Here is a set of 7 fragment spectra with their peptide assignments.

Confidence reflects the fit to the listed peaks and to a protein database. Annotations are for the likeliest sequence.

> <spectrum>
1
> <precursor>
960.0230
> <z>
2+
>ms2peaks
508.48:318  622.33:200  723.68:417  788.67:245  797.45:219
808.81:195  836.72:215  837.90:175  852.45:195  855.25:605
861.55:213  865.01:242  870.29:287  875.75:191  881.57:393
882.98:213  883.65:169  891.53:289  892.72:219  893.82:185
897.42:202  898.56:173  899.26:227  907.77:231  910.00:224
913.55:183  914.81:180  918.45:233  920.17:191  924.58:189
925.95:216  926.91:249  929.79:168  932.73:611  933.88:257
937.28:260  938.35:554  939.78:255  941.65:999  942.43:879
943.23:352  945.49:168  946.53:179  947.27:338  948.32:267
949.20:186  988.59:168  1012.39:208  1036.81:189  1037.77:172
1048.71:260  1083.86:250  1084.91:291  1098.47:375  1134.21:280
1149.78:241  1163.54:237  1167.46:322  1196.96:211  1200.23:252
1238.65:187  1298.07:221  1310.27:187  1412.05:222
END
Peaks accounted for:
508.48: y4
622.33: y5
723.68: y6
836.72: y7
883.65: b8
907.77: y8
1036.81: y9
1083.86: b10
1149.78: y10
1196.96: b11
1298.07: b12
1412.05: b13
Candidate: EDLVSLIIEALTNPTYK [0.99]
Molecular formula: C87H143N19O29; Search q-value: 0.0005; Order not shown by the fragments: E1-I7, P14-K17

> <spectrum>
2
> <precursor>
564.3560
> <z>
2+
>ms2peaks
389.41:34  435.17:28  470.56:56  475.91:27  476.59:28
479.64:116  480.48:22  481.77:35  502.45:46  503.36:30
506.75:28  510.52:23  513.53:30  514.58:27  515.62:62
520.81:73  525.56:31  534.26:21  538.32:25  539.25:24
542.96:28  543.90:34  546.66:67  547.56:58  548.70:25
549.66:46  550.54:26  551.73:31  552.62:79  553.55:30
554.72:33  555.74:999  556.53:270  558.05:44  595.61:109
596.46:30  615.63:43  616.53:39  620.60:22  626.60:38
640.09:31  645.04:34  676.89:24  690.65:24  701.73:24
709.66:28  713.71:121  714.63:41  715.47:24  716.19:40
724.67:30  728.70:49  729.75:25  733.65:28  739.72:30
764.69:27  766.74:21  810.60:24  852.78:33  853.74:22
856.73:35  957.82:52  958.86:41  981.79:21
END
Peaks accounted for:
389.41: y3
479.64: y8 2+
502.45: y4
513.53: b5
555.74: precursor-H2O 2+
615.63: y5
626.60: b6
728.70: y6
729.75: y6 isotope
739.72: b7
852.78: b8
853.74: b8 isotope
856.73: y7
957.82: y8
958.86: y8 isotope
981.79: b9
Candidate: VATQLLLIEK [0.99]
Molecular formula: C52H94N12O15; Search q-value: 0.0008; Order not shown by the fragments: V1-A2

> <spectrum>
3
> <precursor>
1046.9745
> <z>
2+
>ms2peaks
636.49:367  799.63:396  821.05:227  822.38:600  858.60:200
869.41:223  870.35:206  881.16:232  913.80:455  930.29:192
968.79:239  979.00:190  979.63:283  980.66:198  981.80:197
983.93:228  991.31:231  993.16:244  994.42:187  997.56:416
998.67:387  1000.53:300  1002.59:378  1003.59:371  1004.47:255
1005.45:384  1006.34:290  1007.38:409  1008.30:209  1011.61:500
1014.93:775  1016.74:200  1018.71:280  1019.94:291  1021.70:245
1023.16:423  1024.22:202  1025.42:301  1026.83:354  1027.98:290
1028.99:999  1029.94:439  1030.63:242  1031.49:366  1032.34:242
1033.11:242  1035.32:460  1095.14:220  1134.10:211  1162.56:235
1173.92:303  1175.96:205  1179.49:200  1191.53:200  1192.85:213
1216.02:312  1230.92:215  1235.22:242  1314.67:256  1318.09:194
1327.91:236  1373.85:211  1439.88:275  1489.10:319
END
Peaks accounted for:
636.49: y5
799.63: y6
913.80: y7
1026.83: y8
1027.98: y8 isotope
1173.92: y9
1230.92: y10
1318.09: y11
1439.88: b14-H2O
1489.10: y13
Candidate: EAAEGM(ox)GNSGFINYYGLQR [0.90]
Molecular formula: C90H133N25O31S; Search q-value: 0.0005; Order not shown by the fragments: E1-M6, G7-N8, Y15-R19

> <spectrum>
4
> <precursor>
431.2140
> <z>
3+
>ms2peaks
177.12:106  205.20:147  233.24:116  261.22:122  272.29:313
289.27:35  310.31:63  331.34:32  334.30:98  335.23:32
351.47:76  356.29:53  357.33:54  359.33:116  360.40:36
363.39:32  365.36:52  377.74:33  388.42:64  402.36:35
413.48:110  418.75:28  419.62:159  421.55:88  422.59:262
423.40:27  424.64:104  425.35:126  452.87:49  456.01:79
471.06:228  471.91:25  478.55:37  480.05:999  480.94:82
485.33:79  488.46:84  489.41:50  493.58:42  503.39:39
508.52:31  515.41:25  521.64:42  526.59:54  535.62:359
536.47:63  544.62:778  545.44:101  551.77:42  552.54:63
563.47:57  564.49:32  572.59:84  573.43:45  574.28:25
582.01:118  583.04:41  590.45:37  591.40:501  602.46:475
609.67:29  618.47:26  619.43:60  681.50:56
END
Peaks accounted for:
177.12: a2
205.20: b2
289.27: y2
334.30: b3
425.35: precursor-H2O 3+
480.05: y8 2+
544.62: y9 2+
Candidate: GFEPDKETVNR [0.90]
Molecular formula: C55H86N16O20; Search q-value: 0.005; Order not shown by the fragments: G1-F2, P4-V9, N10-R11

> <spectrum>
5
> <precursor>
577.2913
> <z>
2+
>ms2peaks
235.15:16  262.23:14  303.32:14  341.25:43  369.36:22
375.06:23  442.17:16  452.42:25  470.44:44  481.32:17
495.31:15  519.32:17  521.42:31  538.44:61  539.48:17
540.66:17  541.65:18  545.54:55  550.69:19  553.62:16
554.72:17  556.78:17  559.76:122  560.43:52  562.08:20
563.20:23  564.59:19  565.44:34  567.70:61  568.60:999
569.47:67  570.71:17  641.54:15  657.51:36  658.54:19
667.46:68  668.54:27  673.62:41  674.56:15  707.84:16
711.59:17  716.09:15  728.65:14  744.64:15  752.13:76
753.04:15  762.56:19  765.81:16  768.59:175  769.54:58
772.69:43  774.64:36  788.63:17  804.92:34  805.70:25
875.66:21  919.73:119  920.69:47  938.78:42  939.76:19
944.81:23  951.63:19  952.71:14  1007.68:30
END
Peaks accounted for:
369.36: b4-NH3
470.44: b5-NH3
521.42: y4-NH3
538.44: y4
539.48: y4 isotope
568.60: precursor-H2O 2+
667.46: y5
668.54: y5 isotope
768.59: y6
769.54: y6 isotope
875.66: b8-NH3
938.78: y8
939.76: y8 isotope
Candidate: QSGLTEYLDK [0.99]
Molecular formula: C50H80N12O19; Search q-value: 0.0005; Order not shown by the fragments: Q1-S2, G3-L4, Y7-K10

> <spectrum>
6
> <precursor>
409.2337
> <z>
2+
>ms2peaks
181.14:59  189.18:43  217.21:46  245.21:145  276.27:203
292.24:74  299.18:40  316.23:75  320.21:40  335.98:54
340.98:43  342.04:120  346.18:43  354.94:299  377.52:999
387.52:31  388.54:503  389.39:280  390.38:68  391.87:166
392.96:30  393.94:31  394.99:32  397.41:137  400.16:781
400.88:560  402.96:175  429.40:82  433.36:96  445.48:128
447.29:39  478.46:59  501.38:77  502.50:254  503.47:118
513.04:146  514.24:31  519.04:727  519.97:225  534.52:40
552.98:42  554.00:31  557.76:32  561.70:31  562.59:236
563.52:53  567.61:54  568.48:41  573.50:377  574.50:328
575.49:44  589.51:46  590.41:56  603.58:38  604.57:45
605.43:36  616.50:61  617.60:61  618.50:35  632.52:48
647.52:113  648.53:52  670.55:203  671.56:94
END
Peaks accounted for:
217.21: a2
245.21: b2
276.27: y2
316.23: b3
389.39: y3
390.38: y3 isotope
400.16: precursor-H2O 2+
429.40: b4
502.50: y4
573.50: y5
670.55: y6
671.56: y6 isotope
Candidate: M(ox)PALITR [0.95]
Molecular formula: C35H64N10O10S; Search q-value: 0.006; Order not shown by the fragments: T6-R7

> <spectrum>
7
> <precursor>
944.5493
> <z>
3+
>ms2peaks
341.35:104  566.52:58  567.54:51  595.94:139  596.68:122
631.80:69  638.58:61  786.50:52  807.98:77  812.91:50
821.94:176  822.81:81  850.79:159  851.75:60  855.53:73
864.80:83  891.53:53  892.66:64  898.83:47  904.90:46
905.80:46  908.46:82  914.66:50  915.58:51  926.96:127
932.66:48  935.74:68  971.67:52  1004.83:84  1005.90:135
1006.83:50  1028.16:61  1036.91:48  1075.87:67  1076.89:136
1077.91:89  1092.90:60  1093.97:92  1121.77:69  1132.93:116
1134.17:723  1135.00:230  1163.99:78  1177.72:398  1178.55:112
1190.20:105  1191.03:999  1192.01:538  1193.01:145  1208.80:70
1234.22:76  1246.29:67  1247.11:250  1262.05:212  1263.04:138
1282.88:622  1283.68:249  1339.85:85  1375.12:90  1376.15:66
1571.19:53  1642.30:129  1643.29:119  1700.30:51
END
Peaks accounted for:
341.35: y3
566.52: b6
596.68: y6
631.80: y13 2+
812.91: b16-H2O 2+
821.94: b16 2+
822.81: y8
850.79: y17 2+
855.53: y25 3+
898.83: b18 2+
1004.83: b10
1005.90: b20 2+
1036.91: y10
1075.87: y11-H2O
1093.97: y11
1132.93: b11
1134.17: y22 2+
1191.03: y12
1192.01: y12 isotope
1234.22: y24 2+
1262.05: y13
1263.04: y13 isotope
1375.12: y14
1376.15: y14 isotope
1571.19: b15
1642.30: b16
1643.29: b16 isotope
1700.30: y17
Candidate: GPNPISPDILKPDIIAPGVDIIAAIPPK [0.90]
Molecular formula: C132H219N31O37; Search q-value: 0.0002; Order not shown by the fragments: G1-N3, I5-S6, P7-L10, P12-I14, V19-D20, A23-I25, P26-K28

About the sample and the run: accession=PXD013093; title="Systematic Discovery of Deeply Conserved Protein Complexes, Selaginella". Sample source (organism): Selaginella moellendorffii. Proteolysis: trypsin. MS/MS acquired on Orbitrap Fusion Lumos. Fragment masses are of low resolution, good to about 0.5 m/z.